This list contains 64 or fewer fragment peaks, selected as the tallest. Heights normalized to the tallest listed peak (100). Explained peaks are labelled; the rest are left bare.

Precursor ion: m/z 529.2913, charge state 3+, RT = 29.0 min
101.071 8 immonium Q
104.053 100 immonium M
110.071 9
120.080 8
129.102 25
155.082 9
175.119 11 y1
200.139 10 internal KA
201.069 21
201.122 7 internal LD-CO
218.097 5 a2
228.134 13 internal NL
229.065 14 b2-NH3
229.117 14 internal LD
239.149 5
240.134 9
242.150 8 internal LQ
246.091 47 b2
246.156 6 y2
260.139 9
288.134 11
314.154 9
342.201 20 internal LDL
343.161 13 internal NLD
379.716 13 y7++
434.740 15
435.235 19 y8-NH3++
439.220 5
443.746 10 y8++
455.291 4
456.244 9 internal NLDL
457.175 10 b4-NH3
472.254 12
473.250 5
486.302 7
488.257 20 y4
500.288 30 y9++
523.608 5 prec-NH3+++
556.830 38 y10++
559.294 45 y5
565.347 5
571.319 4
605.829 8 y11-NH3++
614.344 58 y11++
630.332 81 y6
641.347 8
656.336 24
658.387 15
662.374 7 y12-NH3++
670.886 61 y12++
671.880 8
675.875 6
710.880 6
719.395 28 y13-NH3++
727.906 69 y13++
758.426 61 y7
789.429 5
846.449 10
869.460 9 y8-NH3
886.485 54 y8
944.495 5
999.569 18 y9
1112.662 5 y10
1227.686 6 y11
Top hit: MNLDLLQKAANQAR 90%
Elemental formula: C66H116N22O21S; Monoisotopic mass: 1584.8406 Da; Share of listed intensity explained: 78%; Backbone bonds with an ion: 12 of 13; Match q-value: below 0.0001; Protein match: Transketolase (Amuc_0530, B2UNZ8); Precursor neutral mass: 1584.852 Da; Order not shown by the fragments: N11-Q12

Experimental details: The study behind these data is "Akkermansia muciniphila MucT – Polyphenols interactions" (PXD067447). Organism(s): Akkermansia muciniphila ATCC BAA-835. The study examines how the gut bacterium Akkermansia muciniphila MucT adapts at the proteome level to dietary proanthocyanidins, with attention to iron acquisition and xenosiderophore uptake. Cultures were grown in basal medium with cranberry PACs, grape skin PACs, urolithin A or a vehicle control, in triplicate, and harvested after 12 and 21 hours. Proteins were proteolysed with trypsin. Fragment spectra were generated by HCD and measured on Orbitrap Exploris 480.